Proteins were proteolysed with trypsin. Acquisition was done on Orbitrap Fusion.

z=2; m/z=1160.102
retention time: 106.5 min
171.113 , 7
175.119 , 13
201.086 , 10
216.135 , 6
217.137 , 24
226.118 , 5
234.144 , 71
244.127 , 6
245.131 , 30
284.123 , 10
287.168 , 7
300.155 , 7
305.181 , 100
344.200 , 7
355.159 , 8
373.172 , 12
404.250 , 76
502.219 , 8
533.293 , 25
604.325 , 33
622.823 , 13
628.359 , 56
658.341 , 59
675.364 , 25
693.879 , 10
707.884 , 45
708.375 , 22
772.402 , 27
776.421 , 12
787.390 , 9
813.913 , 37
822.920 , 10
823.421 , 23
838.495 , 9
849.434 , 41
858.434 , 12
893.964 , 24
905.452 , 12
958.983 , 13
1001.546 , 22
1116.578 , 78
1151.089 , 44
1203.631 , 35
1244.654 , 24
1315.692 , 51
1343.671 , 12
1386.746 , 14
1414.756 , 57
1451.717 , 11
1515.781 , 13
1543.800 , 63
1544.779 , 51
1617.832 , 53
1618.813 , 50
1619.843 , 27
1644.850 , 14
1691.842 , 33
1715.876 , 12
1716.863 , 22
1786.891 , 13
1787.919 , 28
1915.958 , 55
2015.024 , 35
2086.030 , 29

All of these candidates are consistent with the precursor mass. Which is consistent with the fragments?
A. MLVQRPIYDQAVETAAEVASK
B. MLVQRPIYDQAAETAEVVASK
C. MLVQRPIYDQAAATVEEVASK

Answer: A
How many b and y ions does each candidate match? 33 for A, 20 for B and 22 for C.

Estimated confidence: 99%
Fragment ions:
m/z 171.113: AV internal
m/z 201.086: AE internal
m/z 216.135: y2-H2O
m/z 217.137: a2
m/z 226.118: TAA-H2O internal
m/z 234.144: y2
m/z 244.127: TAA internal
m/z 245.131: b2
m/z 287.168: y3-H2O
m/z 300.155: AVE internal
m/z 305.181: y3
m/z 344.200: b3
m/z 373.172: ETAA internal
m/z 404.250: y4
m/z 533.293: y5
m/z 604.325: y6
m/z 622.823: b10++
m/z 628.359: b5
m/z 658.341: b11++
m/z 675.364: y7
m/z 707.884: b12++
m/z 708.375: b6-NH3
m/z 772.402: b13++
m/z 776.421: y8
m/z 813.913: b14-H2O++
m/z 822.920: b14++
m/z 838.495: b7
m/z 849.434: b15-H2O++
m/z 858.434: b15++
m/z 893.964: b16++
m/z 905.452: y9
m/z 1001.546: b8
m/z 1116.578: b9
m/z 1151.089: precursor-H2O++
m/z 1203.631: y12
m/z 1244.654: b10
m/z 1315.692: b11
m/z 1386.746: a12
m/z 1414.756: b12
m/z 1543.800: b13
m/z 1644.850: b14
m/z 1691.842: y16
m/z 1715.876: b15
m/z 1786.891: b16
m/z 1915.958: b17
m/z 2015.024: b18
m/z 2086.030: b19